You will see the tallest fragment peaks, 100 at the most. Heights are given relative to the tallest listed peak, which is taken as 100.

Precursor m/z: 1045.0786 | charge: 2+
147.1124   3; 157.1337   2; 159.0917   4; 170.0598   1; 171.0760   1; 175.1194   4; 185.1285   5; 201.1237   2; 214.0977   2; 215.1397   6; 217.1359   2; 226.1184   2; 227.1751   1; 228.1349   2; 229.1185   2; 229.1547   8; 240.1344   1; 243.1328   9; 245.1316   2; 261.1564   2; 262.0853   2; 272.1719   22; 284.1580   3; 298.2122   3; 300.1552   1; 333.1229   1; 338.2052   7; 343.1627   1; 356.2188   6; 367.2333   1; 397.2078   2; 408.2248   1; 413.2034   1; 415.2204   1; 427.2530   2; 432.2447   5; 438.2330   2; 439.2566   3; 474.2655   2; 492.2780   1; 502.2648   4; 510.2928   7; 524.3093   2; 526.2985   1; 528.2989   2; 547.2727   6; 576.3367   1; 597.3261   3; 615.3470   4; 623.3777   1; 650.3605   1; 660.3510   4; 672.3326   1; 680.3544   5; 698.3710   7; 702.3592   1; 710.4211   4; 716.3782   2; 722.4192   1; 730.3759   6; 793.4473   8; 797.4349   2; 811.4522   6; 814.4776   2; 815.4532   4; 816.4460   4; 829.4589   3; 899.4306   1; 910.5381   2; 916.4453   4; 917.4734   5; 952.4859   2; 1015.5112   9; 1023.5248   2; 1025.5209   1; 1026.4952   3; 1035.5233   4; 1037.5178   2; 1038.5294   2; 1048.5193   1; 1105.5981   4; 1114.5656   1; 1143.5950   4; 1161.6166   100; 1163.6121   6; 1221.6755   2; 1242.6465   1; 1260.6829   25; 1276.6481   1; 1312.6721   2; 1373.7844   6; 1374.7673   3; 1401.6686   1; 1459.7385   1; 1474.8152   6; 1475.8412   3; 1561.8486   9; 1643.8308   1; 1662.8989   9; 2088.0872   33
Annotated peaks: y1 = 147.1124, internal LA-CO = 157.1337, internal LA = 185.1285, internal ID-CO = 201.1237, a2 = 215.1397, internal LL = 227.1751, internal ID = 229.1185, y2-NH3 = 229.1547, b2 = 243.1328, internal LLA = 298.2122, b3-H2O = 338.2052, b3 = 356.2188, y4-NH3 = 415.2204, b4 = 427.2530, y4 = 432.2447, internal PFTGV = 502.2648, b5-H2O = 510.2928, b5 = 528.2989, y5 = 547.2727, b6-H2O = 597.3261, internal PFTGVI = 615.3470, y6 = 660.3510, b7-H2O = 698.3710, b7 = 716.3782, b8-H2O = 811.4522, y8 = 816.4460, b8 = 829.4589, b9-H2O = 910.5381, y11-H2O = 1143.5950, y11 = 1161.6166, y12 = 1260.6829, y13 = 1373.7844, y14 = 1474.8152, y15 = 1561.8486, y16 = 1662.8989
Best match: ELLATSTLVPFTGVIDGEVK
Match probability: 0.99
Other possibilities: none
Formula: C95H157N21O31
Calculated monoisotopic mass: 2088.1354 Da
Share of listed intensity explained: 57%
Bond coverage: 13 of 19
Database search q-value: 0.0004

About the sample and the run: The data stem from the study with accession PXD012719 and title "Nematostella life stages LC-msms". The sample material stems from Nematostella vectensis. Proteolysis was carried out with trypsin. Acquisition instrument: Q Exactive. Processing: isotope clusters collapsed and converted to charge 1; other peaks left as measured.